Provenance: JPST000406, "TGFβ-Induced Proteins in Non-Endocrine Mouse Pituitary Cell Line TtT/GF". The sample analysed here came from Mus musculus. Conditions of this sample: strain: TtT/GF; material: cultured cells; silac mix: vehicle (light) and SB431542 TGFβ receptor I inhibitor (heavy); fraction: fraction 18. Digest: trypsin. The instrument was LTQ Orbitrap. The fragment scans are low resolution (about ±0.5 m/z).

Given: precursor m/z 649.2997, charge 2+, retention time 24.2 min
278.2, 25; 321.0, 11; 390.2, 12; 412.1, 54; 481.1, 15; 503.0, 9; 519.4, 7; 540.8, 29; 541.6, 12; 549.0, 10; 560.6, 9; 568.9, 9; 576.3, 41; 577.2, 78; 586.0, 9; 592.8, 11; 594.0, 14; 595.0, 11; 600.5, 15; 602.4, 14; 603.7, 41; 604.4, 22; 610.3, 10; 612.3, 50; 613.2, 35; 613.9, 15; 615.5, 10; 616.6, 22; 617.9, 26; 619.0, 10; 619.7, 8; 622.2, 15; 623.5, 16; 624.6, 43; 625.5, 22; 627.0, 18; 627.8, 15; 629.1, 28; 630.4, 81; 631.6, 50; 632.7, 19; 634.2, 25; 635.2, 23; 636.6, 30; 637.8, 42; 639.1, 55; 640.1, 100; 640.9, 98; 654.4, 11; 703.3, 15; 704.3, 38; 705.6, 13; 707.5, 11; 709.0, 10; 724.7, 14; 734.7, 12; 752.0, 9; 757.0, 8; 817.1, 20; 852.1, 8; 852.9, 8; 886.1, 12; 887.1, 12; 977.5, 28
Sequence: C[Carbamidomethyl]C[Carbamidomethyl]C[Carbamidomethyl]IYEK[Label:13C(6)]PR[Label:13C(6)]
Probability correct: 99%
Molecular formula: C40[13C]12H84N16O16S3
Theoretical neutral mass: 1296.5816 Da
Matched intensity: 20%
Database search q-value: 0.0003
Taxon: Mus musculus
Order not shown by the fragments: P8-R9
Peaks accounted for: y2 278.2; b2 321.0; y3 412.1; b3 481.1; b4 594.0; precursor-H2O^2 640.1; y5 704.3; b5 757.0; b6 886.1; y7 977.5